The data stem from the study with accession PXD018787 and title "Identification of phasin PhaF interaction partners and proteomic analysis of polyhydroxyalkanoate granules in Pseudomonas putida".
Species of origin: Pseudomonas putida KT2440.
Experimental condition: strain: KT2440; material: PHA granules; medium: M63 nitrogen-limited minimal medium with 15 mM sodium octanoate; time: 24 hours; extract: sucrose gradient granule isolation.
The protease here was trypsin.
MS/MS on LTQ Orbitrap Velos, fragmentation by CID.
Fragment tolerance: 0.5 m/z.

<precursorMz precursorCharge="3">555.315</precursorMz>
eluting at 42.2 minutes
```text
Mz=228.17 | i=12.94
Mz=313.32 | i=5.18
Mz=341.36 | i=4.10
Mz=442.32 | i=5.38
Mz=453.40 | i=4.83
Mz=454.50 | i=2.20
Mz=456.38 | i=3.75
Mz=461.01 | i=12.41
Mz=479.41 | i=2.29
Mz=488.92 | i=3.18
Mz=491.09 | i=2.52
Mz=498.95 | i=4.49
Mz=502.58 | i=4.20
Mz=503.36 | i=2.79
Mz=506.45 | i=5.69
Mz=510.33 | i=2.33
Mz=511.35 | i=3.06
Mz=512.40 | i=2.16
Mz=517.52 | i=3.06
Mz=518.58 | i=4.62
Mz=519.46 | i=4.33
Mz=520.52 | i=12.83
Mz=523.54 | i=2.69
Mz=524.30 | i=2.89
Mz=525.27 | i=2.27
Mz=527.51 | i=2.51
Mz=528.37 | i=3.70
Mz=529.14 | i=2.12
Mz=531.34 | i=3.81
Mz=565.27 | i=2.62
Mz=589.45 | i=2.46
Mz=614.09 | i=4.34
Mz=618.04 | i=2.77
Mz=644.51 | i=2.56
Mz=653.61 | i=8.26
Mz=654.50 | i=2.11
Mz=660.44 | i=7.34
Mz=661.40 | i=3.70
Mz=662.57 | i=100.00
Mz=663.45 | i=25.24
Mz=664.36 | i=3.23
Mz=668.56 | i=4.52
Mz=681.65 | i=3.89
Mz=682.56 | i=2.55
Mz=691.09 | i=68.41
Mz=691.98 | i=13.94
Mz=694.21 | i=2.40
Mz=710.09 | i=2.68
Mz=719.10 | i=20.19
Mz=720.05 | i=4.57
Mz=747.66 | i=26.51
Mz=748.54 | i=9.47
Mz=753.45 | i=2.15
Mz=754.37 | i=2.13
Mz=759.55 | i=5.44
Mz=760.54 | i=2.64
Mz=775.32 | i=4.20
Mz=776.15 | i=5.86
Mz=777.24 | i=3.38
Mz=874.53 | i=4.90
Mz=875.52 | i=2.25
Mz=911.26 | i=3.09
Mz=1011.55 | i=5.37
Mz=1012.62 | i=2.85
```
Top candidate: (+57.02)-LGIPSKHDVEALSIK 0.70
Observed mass: 1662.923 Da
Explained peaks: 228.17 b(2) | 313.32 a(3) | 341.36 b(3) | 453.40 b(8)^2+ | 506.45 y(9)^2+ | 531.34 y(5) | 653.61 y(12)-H2O^2+ or b(6) | 660.44 y(6) | 661.40 y(6) isotope | 662.57 y(12)^2+ | 719.10 y(13)^2+ | 747.66 y(14)^2+ | 874.53 y(8) | 875.52 y(8) isotope | 1011.55 y(9) | 1012.62 y(9) isotope